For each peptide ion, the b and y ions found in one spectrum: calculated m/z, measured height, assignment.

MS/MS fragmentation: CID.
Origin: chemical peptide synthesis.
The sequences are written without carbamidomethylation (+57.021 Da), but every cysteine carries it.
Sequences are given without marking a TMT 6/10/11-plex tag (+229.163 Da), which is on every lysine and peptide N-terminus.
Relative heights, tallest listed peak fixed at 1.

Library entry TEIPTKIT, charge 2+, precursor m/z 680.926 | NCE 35
MZ=331.218; height=0.18; label=b1,
MZ=394.758; height=0.02; label=y5 2+,
MZ=451.300; height=0.01; label=y6 2+,
MZ=460.260; height=0.68; label=b2,
MZ=515.821; height=0.01; label=y7 2+,
MZ=564.855; height=1.00; label=b6 2+,
MZ=573.345; height=0.02; label=b3,
MZ=670.397; height=0.02; label=b4,
MZ=771.445; height=0.02; label=b5,
MZ=788.508; height=0.04; label=y5,
MZ=901.592; height=0.94; label=y6,
MZ=1030.635; height=0.18; label=y7

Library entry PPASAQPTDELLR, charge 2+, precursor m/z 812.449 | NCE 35
MZ=327.223; height=0.02; label=b1,
MZ=401.287; height=0.15; label=y3,
MZ=424.276; height=0.01; label=b2,
MZ=495.313; height=0.11; label=b3,
MZ=530.330; height=0.92; label=y4,
MZ=582.345; height=0.15; label=b4,
MZ=645.357; height=0.06; label=y5,
MZ=649.341; height=0.01; label=y12 2+,
MZ=653.382; height=0.16; label=b5,
MZ=746.404; height=0.02; label=y6,
MZ=781.441; height=1.00; label=b6,
MZ=843.457; height=0.28; label=y7,
MZ=878.493; height=0.03; label=b7,
MZ=971.516; height=0.07; label=y8,
MZ=979.541; height=0.08; label=b8,
MZ=1042.553; height=0.14; label=y9,
MZ=1094.568; height=0.91; label=b9,
MZ=1129.585; height=0.18; label=y10,
MZ=1200.622; height=0.07; label=y11,
MZ=1223.611; height=0.22; label=b10,
MZ=1297.675; height=0.51; label=y12,
MZ=1336.695; height=0.11; label=b11,
MZ=1449.779; height=0.20; label=b12

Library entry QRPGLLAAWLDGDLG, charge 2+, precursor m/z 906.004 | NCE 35
MZ=483.308; height=0.02; label=b7 2+,
MZ=514.330; height=0.03; label=b2,
MZ=518.827; height=0.05; label=b8 2+,
MZ=589.283; height=0.01; label=y6,
MZ=611.867; height=0.10; label=b9 2+,
MZ=668.404; height=0.09; label=b4,
MZ=725.922; height=1.00; label=b11 2+,
MZ=727.394; height=0.02; label=y14 2+,
MZ=754.433; height=0.04; label=b12 2+,
MZ=775.362; height=0.01; label=y7,
MZ=781.488; height=0.02; label=b5,
MZ=811.946; height=0.91; label=b13 2+,
MZ=868.488; height=0.14; label=b14 2+,
MZ=894.572; height=0.02; label=b6,
MZ=965.609; height=0.03; label=b7,
MZ=1036.646; height=0.07; label=b8,
MZ=1222.726; height=0.04; label=b9,
MZ=1297.679; height=0.01; label=y13,
MZ=1335.810; height=0.02; label=b10

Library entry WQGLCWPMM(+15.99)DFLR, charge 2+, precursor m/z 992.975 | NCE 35
MZ=435.271; height=1.00; label=y3,
MZ=714.414; height=0.33; label=b4,
MZ=874.444; height=0.67; label=b5,
MZ=925.427; height=0.67; label=y7,
MZ=1060.524; height=1.00; label=b6,
MZ=1441.642; height=0.33; label=y11,
MZ=1550.679; height=0.67; label=b10